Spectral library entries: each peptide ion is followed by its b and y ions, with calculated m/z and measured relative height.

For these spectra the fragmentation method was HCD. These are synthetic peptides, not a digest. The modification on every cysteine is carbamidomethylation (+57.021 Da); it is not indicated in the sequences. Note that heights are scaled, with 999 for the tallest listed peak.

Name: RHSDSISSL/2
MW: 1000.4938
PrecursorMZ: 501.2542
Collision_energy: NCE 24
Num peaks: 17
132.10 180 y1+
219.13 709 y2+
292.13 20 b5++
294.17 60 b2+
306.17 320 y3+
348.67 180 b6++
381.20 30 b3+
392.19 490 b7++
419.25 20 y4+
435.71 310 b8++
496.23 80 b4+
506.28 20 y5+
583.26 170 b5+
696.34 999 b6+
708.34 20 y7+
783.37 819 b7+
870.41 300 b8+

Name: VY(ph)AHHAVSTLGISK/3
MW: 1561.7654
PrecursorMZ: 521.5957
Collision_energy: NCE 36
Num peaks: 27
147.11 539 y1+
234.14 999 y2+
343.11 230 b2+
344.63 809 b5++
347.23 200 y3+
380.15 529 b6++
404.25 470 y4+
414.14 160 b3+
429.69 230 b7++
473.20 80 b8++
506.79 220 y10++
517.33 200 y5+
523.73 40 b9++
551.20 929 b4+
575.32 40 y11++
608.78 120 b11++
610.84 80 y12++
618.38 160 y6+
688.26 240 b5+
705.41 500 y7+
732.36 370 y13++
759.30 420 b6+
804.48 260 y8+
858.37 200 b7+
875.52 300 y9+
1012.58 180 y10+
1216.55 130 b11+

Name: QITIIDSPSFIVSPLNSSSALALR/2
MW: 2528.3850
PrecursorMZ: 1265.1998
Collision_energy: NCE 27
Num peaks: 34
175.12 100 y1+
242.15 180 b2+
288.20 100 y2+
343.20 200 b3+
359.24 170 y3+
456.28 340 b4+
472.32 70 y4+
543.36 40 y5+
569.37 200 b5+
630.39 50 y6+
684.39 180 b6+
717.43 70 y7+
771.42 240 b7+
804.46 90 y8+
868.48 20 b8+
879.99 100 y17++
918.50 110 y9+
923.51 60 y18++
955.51 40 b9+
1031.58 20 y10+
1037.56 20 y20++
1094.10 30 y21++
1102.58 80 b10+
1128.64 679 y11+
1144.63 30 y22++
1215.66 999 b11+
1314.73 659 b12+
1401.76 60 b13+
1427.82 270 y14+
1574.89 70 y15+
1661.92 60 y16+
1758.97 549 y17+
1846.01 190 y18+
1961.03 220 y19+

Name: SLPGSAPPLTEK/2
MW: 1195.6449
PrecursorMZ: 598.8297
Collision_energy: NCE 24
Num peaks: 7
201.12 20 b2+
498.77 999 y10++
684.39 60 y6+
755.43 10 y7+
842.46 10 y8+
899.48 20 y9+
996.54 40 y10+

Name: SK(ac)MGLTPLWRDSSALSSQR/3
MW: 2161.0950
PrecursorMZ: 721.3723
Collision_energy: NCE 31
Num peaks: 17
175.12 40 y1+
258.14 380 b2+
389.19 60 b3+
446.21 20 b4+
477.24 10 y4+
553.78 20 y10++
590.33 10 y5+
646.82 30 y11++
660.34 10 b6+
748.39 10 y7+
751.89 270 y13++
802.41 190 y14++
835.43 50 y8+
858.96 90 y15++
887.47 739 y16++
950.45 30 y9+
952.99 999 y17++

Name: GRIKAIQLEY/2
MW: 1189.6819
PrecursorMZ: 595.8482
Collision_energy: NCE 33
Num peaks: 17
182.08 699 y1+
214.13 110 b2+
263.68 50 b5++
311.12 100 y2+
320.22 130 b6++
327.21 80 b3+
384.25 210 b7++
424.21 70 y3+
440.79 260 b8++
455.31 230 b4+
505.31 270 b9++
526.35 330 b5+
552.27 50 y4+
639.43 609 b6+
767.49 999 b7+
880.57 430 b8+
1009.62 220 b9+

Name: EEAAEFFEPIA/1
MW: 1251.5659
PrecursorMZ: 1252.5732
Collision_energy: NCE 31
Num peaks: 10
203.14 330 y2+
259.09 390 b2+
300.19 999 y3+
330.13 519 b3+
401.17 500 b4+
429.23 130 y4+
530.21 589 b5+
677.28 559 b6+
824.35 330 b7+
953.39 150 b8+